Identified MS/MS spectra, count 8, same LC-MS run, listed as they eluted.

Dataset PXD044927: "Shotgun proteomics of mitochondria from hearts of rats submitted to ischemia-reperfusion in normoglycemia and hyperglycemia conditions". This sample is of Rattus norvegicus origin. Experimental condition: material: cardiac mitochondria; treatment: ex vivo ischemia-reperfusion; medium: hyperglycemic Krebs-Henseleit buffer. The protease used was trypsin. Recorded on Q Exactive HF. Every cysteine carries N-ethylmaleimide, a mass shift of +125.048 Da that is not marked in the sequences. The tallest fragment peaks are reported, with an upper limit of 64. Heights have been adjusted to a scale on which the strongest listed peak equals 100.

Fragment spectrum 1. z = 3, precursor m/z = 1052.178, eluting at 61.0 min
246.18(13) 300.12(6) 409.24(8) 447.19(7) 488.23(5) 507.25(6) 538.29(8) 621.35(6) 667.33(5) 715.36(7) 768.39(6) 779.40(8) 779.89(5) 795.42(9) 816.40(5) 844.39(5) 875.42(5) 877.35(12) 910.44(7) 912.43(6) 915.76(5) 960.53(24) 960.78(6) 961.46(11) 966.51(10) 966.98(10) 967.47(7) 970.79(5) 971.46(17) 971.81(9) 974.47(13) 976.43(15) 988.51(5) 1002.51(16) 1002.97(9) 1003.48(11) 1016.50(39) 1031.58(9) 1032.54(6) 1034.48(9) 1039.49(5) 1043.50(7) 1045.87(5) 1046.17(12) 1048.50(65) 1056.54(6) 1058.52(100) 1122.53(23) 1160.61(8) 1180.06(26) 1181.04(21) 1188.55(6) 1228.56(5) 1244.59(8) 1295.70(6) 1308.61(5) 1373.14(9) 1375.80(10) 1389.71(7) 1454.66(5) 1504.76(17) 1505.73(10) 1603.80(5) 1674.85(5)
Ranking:
* LEAQTRPFDIRTECFVPDDKEEYVK at M+1 (prob. 90%)
Molecular formula: C140H213N35O46S; Precursor neutral mass: 3153.512 Da (M+1 peak)
Labelled peaks: {"b(9)": 1058.52, "y(16) 2+": 1048.50, "b(16) 2+": 1016.50, "b(19) 2+": 1180.06, "y(9)": 1122.53, "y(2)": 246.18, "prec-NH3 3+": 1046.17, "b(15) 2+": 966.98, "b(22) 2+": 1373.14, "y(6)": 795.42, "y(3)": 409.24, "y(4)": 538.29, "b(13) 2+": 779.40, "y(7)": 910.44, "b(21) 2+": 1308.61, "b(23) 2+": 1454.66, "y(5)": 667.33, "y(16)-H2O 2+": 1039.49}

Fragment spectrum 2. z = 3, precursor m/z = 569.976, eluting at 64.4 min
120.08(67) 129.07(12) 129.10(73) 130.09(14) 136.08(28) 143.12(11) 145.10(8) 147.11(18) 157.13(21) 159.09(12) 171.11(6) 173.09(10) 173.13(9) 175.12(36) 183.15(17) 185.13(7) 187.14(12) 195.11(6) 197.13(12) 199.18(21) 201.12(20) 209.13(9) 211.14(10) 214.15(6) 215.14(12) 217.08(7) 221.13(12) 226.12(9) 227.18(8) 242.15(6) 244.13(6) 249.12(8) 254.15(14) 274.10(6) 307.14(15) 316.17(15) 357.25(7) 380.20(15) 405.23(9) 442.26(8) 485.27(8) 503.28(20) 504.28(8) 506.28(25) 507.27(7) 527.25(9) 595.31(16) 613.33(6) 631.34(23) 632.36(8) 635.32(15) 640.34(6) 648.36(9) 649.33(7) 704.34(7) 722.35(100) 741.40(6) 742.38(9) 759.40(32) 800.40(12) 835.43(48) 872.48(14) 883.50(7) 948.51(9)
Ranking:
* KSSSLQQLISETMVR at M+1 (prob. 99%)
Molecular formula: C71H127N21O25S; Precursor neutral mass: 1706.906 Da (M+1 peak)
Labelled peaks: {"y(6)": 722.35, "y(7)": 835.43, "y(1)": 175.12, "b(7)": 759.40, "y(4)": 506.28, "b(6)": 631.34, "b(5)": 503.28, "y(5)": 635.32, "b(7) 2+": 380.20, "b(6) 2+": 316.17, "b(8)": 872.48, "y(8)": 948.51, "y(3)": 405.23, "b(7)-NH3": 742.38, "b(5)-H2O": 485.27, "y(6)-H2O": 704.34, "b(7)-H2O": 741.40, "b(6)-H2O": 613.33}

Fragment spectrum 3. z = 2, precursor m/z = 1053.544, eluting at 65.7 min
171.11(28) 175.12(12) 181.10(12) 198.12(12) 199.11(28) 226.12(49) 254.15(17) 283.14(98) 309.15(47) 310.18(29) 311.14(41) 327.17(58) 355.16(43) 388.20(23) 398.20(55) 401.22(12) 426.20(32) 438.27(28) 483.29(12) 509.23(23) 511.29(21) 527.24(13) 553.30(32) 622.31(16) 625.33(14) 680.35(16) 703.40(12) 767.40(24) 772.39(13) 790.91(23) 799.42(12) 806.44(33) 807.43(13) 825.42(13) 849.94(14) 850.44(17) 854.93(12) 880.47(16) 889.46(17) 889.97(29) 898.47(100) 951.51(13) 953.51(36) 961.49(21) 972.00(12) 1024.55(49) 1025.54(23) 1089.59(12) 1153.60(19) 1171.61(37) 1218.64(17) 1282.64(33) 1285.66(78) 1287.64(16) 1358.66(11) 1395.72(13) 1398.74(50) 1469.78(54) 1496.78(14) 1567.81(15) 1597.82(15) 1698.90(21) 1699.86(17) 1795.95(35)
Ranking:
* ALPQEATIETTAISSSM[Oxidation]VIK (prob. 90%)
Molecular formula: C90H156N22O33S; Precursor neutral mass: 2105.073 Da
Labelled peaks: {"b(9)": 953.51, "y(12)": 1282.64, "b(8)-H2O": 806.44, "y(7)": 767.40, "y(18) 2+": 961.49, "y(11)": 1153.60, "y(12)-CH4SO": 1218.64, "y(8)": 880.47, "y(6)": 680.35, "y(15)": 1567.81, "y(14)": 1496.78, "y(13)": 1395.72, "y(9)": 951.51, "b(8)-NH3": 807.43, "y(7)-CH4SO": 703.40}

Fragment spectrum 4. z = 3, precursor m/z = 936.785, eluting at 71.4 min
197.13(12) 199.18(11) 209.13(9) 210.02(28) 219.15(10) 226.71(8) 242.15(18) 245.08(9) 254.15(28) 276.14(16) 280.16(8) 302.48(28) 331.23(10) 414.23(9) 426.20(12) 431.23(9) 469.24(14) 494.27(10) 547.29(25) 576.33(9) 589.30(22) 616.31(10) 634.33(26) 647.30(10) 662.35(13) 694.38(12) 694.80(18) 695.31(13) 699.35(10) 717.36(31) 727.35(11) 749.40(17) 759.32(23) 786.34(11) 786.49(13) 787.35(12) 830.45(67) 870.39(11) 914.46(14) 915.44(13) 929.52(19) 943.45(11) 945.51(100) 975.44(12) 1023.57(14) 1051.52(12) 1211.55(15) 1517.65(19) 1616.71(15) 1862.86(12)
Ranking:
* M[Oxidation]KPIEEGLEDDDEVFVPVSPAHQLP at M+1 (prob. 90%)
Molecular formula: C124H191N29O43S; Precursor neutral mass: 2807.333 Da (M+1 peak)
Labelled peaks: {"y(9)": 945.51, "y(8)-H2O": 830.45, "int PAHQL": 547.29, "b(13) 2+": 759.32, "int PVSPAH": 589.30, "b(13)": 1517.65, "b(12) 2+": 694.80, "y(7)": 749.40, "b(2)": 276.14, "b(14)": 1616.71, "b(8)": 914.46, "b(4)-NH3": 469.24, "y(6)": 662.35, "b(16)": 1862.86, "y(4)": 494.27}

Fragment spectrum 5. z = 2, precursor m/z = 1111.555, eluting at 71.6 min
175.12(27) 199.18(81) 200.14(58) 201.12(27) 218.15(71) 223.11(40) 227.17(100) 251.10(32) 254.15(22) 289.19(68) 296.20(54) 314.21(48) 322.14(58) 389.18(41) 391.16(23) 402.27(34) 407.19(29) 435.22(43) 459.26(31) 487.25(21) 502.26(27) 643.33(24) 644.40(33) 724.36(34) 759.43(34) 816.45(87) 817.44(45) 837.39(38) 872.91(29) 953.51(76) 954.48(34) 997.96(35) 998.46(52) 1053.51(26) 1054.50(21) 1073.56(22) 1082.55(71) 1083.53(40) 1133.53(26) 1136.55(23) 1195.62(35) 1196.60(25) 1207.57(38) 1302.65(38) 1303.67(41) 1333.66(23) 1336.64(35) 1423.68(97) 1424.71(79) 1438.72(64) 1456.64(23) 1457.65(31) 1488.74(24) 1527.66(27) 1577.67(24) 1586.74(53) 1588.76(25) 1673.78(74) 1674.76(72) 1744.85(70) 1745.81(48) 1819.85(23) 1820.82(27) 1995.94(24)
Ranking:
* LLSYASYCIEHGDLELAAK at M+1 (prob. 99%)
Molecular formula: C100H153N23O32S; Precursor neutral mass: 2221.095 Da (M+1 peak)
Labelled peaks: {"b(2)": 227.17, "y(12)": 1423.68, "y(8)": 816.45, "a(2)": 199.18, "y(9)": 953.51, "y(14)": 1673.78, "y(2)": 218.15, "y(10)": 1082.55, "y(15)": 1744.85, "y(3)": 289.19, "y(2)-H2O": 200.14, "int SYA": 322.14, "b(3)-H2O": 296.20, "y(13)": 1586.74, "y(17) 2+ iso1": 998.46, "b(3)": 314.21, "int LSYA": 435.22, "int SY-CO": 223.11, "y(14) 2+": 837.39, "y(17) 2+": 997.96, "y(11)": 1195.62, "y(4)": 402.27, "y(7)": 759.43, "y(6)": 644.40, "int SY": 251.10, "b(4)-H2O": 459.26, "y(15) 2+": 872.91, "y(2)-NH3": 201.12, "b(13)": 1577.67, "y(18) 2+": 1054.50}

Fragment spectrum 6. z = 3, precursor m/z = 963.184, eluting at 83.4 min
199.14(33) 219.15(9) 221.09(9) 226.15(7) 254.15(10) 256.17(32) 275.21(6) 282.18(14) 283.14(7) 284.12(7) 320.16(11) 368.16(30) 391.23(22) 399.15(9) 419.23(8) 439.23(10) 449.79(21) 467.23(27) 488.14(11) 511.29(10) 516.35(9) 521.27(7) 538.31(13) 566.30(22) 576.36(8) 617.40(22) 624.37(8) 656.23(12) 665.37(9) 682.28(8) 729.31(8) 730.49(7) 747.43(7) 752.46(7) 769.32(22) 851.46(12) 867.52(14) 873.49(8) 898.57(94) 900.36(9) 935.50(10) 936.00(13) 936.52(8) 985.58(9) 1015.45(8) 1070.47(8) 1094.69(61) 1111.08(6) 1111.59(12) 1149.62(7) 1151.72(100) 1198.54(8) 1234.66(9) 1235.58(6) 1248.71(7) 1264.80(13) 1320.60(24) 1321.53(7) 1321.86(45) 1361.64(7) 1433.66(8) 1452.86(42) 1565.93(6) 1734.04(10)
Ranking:
* VVGYFVSGCDPAIMGIGPVPAITGALKK at M+2 (prob. 99%)
Molecular formula: C133H213N31O36S2; Precursor neutral mass: 2886.530 Da (M+2 peak)
Labelled peaks: {"y(12)": 1151.72, "y(9)": 898.57, "y(11)": 1094.69, "y(15)": 1452.86, "b(2)": 199.14, "b(3)": 256.17, "int GYF": 368.16, "int VGYF": 467.23, "b(12)": 1320.60, "b(5)": 566.30, "a(4)": 391.23, "y(6)": 617.40, "y(9) 2+": 449.79, "y(18) 2+": 867.52, "int PAI": 282.18, "y(13)": 1264.80, "y(22) 2+ iso1": 1111.59, "int VGY": 320.16, "int SGCD": 488.14, "int PAITGA": 511.29, "y(18)": 1734.04, "int GPV": 254.15, "y(5)": 516.35, "int GY": 221.09, "b(6)": 665.37, "b(13)": 1433.66, "b(4)": 419.23, "y(12) 2+": 576.36, "y(7)": 730.49, "y(16)": 1565.93, "y(22) 2+": 1111.08, "y(2)": 275.21}

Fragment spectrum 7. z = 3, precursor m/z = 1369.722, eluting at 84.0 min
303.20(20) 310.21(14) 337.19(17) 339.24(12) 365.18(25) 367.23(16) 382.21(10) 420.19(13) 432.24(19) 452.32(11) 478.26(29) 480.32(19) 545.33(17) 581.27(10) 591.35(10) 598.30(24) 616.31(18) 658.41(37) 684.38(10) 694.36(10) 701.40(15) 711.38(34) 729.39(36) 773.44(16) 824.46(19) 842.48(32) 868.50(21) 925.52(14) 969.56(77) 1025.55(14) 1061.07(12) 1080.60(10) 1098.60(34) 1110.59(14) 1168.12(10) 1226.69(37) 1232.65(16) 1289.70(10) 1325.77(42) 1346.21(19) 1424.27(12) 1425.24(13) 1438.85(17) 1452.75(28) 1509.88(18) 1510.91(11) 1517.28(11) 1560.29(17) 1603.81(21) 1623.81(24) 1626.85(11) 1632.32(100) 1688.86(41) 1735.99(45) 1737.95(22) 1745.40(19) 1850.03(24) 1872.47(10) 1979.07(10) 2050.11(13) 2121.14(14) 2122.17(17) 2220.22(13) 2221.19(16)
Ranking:
* SFQGPVLIGSSQGGVNIEDVAAENPEAIVKEPVDIIEGVK at M+2 (prob. 99%)
Molecular formula: C181H294N46O62; Precursor neutral mass: 4106.144 Da (M+2 peak)
Labelled peaks: {"y(32) 2+": 1632.32, "y(9)": 969.56, "y(16)": 1735.99, "y(12)": 1325.77, "y(33) 2+": 1688.86, "y(11)": 1226.69, "y(6)": 658.41, "b(7)": 729.39, "b(7)-H2O": 711.38, "y(10)": 1098.60, "b(8)": 842.48, "y(28) 2+": 1452.75, "b(6)-H2O": 598.30, "y(32)-NH3 2+": 1623.81, "y(17)": 1850.03, "y(16) 2+": 868.50, "y(31) 2+": 1603.81, "y(3)": 303.20, "int PVLIG": 480.32, "y(4)": 432.24, "y(34) 2+": 1745.40, "y(25) 2+": 1346.21, "b(8)-H2O": 824.46, "y(14)": 1509.88, "b(6)": 616.31, "y(5)": 545.33, "y(30) 2+": 1560.29, "y(13)": 1438.85, "int GPVL": 367.23, "y(7)": 773.44, "y(23) 2+": 1232.65, "a(7)": 701.40, "int PVL": 310.21, "y(19) 2+": 1025.55, "y(17) 2+": 925.52, "y(20)": 2121.14, "y(21) 2+": 1110.59, "b(4)": 420.19, "y(21)": 2220.22, "y(19)": 2050.11, "y(20) 2+": 1061.07, "y(27) 2+": 1424.27, "int QGPV": 382.21, "y(22) 2+": 1168.12, "y(18)": 1979.07, "y(10)-H2O": 1080.60}

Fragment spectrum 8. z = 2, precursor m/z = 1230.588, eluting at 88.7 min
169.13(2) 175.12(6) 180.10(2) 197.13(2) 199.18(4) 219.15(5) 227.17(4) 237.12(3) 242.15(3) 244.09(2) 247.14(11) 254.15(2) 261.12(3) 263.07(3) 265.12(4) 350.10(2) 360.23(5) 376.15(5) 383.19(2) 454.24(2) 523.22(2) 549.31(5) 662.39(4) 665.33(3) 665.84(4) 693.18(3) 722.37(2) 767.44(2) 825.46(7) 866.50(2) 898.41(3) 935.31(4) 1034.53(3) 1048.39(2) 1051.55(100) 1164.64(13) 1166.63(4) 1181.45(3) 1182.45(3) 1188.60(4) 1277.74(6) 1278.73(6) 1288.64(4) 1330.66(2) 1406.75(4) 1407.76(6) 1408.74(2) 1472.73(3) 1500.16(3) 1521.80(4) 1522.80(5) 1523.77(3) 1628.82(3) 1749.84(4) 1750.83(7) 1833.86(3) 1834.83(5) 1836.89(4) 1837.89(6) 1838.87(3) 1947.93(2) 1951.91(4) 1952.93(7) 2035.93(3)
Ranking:
* VFIM[Oxidation]DSCDELIPEYLNFIR at M+2 (prob. 99%)
Molecular formula: C112H168N24O34S2; Precursor neutral mass: 2459.161 Da (M+2 peak)
Labelled peaks: {"y(8)": 1051.55, "y(9)": 1164.64, "b(2)": 247.14, "y(15) iso1": 1952.93, "y(6)": 825.46, "y(13) iso1": 1750.83, "y(10) iso1": 1278.73, "y(1)": 175.12, "y(14) iso1": 1837.89, "y(10)": 1277.74, "y(11) iso1": 1407.76, "a(2)": 219.15, "y(12) iso1": 1522.80, "y(4)": 549.31, "int IM[Oxidation]D": 376.15, "b(3)": 360.23, "y(14)": 1836.89, "int LI-CO": 199.18, "y(13)": 1749.84, "y(15)": 1951.91, "int LI": 227.17, "y(12)": 1521.80, "y(11)": 1406.75, "y(5)": 662.39, "int M[Oxidation]D": 263.07, "b(9) iso1": 1182.45, "b(9)": 1181.45, "y(8)-NH3": 1034.53, "int IM[Oxidation]": 261.12, "int FIM[Oxidation]D": 523.22, "int M[Oxidation]DS": 350.10}